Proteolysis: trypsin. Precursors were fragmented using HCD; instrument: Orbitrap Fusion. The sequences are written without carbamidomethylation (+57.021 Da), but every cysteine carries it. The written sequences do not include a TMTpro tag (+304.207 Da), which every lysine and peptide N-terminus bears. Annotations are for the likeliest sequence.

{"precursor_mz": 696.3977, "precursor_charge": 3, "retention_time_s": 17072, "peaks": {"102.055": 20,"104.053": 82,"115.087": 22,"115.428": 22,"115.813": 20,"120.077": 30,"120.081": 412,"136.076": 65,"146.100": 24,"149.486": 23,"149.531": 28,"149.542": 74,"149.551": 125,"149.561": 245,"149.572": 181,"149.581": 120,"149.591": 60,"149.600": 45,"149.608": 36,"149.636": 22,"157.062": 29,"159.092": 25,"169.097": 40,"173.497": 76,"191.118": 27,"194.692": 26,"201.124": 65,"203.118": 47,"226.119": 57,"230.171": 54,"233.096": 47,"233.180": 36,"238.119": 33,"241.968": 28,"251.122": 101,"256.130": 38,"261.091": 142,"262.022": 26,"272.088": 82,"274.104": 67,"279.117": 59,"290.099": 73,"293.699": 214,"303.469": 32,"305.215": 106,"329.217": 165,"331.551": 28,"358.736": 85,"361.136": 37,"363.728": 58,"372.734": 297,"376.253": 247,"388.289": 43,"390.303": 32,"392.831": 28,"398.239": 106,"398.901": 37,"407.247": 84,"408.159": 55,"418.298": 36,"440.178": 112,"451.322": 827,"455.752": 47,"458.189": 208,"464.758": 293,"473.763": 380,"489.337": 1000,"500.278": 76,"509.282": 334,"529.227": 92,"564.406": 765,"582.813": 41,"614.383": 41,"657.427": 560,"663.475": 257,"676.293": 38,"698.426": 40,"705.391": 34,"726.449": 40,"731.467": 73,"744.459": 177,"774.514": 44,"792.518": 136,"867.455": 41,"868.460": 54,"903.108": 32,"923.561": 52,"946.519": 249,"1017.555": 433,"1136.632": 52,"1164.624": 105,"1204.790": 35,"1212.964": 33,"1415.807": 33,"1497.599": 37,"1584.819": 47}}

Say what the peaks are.
102.06 imm. E, 104.05 imm. M, 120.08 imm. F, 169.10 internal PA, 233.10 internal ME-CO, 238.12 internal PAS-H2O, 251.12 internal FM-CO, 256.13 internal PAS, 261.09 internal ME, 272.09 internal SSD-H2O, 274.10 internal SDA, 279.12 internal FM, 290.10 internal SSD, 305.22 intact tag, 361.14 internal ASSD, 376.25 b1, 408.16 internal FME, 451.32 y1, 458.19 internal PASSD, 489.34 b2, 529.23 internal PASSDA, 564.41 y2, 657.43 b4, 663.48 y3, 726.45 b5-H2O, 744.46 b5, 774.51 y4-H2O, 792.52 y4, 923.56 y5, 946.52 b7, 1017.56 b8, 1136.63 a9, 1164.62 b9

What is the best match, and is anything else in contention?
* ALPASSDAFMEVLK (confidence 99%)

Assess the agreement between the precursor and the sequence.
m/z (calc) = 696.3949; error = +4.0 ppm.

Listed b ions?
b1, b2, b4, b5, b7, b8 and b9.

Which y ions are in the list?
y1, y2, y3, y4 and y5.

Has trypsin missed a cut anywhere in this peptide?
No site was missed.